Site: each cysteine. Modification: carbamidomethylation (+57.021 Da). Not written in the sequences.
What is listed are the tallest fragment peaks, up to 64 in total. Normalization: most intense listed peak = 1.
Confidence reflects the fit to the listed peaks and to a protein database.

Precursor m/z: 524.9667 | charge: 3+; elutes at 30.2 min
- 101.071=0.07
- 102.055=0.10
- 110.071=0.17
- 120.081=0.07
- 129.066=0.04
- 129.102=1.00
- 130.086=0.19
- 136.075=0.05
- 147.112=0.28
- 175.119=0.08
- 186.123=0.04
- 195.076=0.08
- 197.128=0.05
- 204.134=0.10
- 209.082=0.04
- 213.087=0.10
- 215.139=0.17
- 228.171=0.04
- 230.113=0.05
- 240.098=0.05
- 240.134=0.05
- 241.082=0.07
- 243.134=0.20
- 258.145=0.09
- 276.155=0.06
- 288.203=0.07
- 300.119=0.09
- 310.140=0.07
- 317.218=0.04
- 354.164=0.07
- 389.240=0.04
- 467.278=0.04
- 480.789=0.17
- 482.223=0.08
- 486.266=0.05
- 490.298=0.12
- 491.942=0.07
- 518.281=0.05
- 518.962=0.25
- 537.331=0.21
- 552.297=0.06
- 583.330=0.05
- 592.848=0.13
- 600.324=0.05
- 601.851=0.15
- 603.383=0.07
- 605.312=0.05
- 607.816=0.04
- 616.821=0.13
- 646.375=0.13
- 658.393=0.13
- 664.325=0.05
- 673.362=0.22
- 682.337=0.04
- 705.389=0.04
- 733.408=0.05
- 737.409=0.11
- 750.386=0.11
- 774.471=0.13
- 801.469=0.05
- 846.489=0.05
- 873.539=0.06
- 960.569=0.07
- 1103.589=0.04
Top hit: QELELSVKKELEK - 99%
Formula: C69H121N17O24
Calculated monoisotopic mass: 1571.8770 Da
Mass error: +0.8 ppm
Measured neutral mass: 1571.878 Da
Residues the ladder does not order: Q1-E2
Assignments:
mz,ion
147.112,y1
276.155,y2
389.240,y3
518.281,y4
646.375,y5
774.471,y6
873.539,y7
960.569,y8
480.789,y8^2
537.331,y9^2
601.851,y10^2
658.393,y11^2
129.102,y1-18
130.086,y1-17
258.145,y2-18
592.848,y10-18^2
240.098,b2-18
241.082,b2-17
354.164,b3-17
482.223,b4-18
682.337,b6-18
101.071,a1
230.113,a2
518.962,parent-18^3
102.055,imm. E

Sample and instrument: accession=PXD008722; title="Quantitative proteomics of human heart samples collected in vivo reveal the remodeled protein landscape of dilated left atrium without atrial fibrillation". Organism(s): Homo sapiens. Conditions of this sample: material: right atrium biopsy; clinical group: mitral valve regurgitation; fraction: 1. The proteins underwent trypsin digestion. Fragmentation: HCD; instrument: Q Exactive.